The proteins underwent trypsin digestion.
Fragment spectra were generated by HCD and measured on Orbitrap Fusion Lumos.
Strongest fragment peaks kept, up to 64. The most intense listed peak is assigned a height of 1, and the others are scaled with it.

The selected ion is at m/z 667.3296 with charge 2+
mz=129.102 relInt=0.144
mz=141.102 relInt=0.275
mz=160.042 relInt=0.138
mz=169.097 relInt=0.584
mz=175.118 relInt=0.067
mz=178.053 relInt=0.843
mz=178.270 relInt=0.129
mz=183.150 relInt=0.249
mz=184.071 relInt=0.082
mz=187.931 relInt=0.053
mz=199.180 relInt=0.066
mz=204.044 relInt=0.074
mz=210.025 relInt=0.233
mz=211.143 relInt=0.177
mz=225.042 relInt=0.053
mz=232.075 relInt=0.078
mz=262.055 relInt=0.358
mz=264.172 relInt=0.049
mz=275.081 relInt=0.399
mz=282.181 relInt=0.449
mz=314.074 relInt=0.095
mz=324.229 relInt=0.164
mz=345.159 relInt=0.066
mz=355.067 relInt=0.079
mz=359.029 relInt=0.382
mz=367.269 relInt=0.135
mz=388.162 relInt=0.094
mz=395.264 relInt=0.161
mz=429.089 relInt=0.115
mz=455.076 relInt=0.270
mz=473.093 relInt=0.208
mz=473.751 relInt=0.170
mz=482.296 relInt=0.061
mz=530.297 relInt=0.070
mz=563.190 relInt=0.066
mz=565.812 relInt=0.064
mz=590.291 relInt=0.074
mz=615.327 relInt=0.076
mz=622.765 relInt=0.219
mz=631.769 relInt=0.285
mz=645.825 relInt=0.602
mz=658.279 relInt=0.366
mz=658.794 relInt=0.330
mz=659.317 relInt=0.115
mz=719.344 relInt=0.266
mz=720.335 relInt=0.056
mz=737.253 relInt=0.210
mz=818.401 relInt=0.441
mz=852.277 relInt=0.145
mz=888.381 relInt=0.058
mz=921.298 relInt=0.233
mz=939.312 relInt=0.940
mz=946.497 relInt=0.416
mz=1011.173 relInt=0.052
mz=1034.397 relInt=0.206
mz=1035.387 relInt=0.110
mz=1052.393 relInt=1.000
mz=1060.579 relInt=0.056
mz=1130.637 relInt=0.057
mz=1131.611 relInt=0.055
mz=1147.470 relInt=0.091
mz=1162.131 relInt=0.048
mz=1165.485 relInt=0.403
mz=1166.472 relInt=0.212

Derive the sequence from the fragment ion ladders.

The precursor, m/z 667.3296 with charge state 2+, has neutral mass 1332.645 Da.

Here is the y series, read from the C-terminus and starting from water plus a proton (19.018):
y1 175.118: +156.100 = R
y 590.291: +415.173 = an open gap
y 818.401: +228.110 = perhaps D + L/I, or E + V, or M + P (order unknown)
y 946.497: +128.096 = K
Delta (MH+ - last y): 387.15 = an open gap

Stepping through the b ions from the N-terminus, beginning from a proton (1.007):
b1 204.044: +203.037 = C(+57.02) with the terminal +43.01
b2 275.081: +71.037 = A
b3 388.162: +113.081 = L/I
b5 615.327: +227.165 = perhaps K + V (order unknown)

Between the cleavages of b 615.327 and y 818.401, by the precursor mass: 99.07 = V
Between the cleavages of b 615.327 and y 590.291, by the precursor mass: 129.04 = E

Combined: (+43.01)-C(+57.02)ALKVE<gap 415.173>R. These steps give only the mass of each gap. Read L as L or I.

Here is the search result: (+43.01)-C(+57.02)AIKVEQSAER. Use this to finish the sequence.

The gap of 415.173 is QSAE, calculated 415.170.
The peptide's calculated mass is 1332.646 Da.

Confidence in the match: 90%
Assignments:
y1	175.118
y5	590.291
y7	818.401
y8	946.497
y8++	473.751
y9++	530.297
y10++	565.812
b1	204.044
b2	275.081
b3	388.162
b5	615.327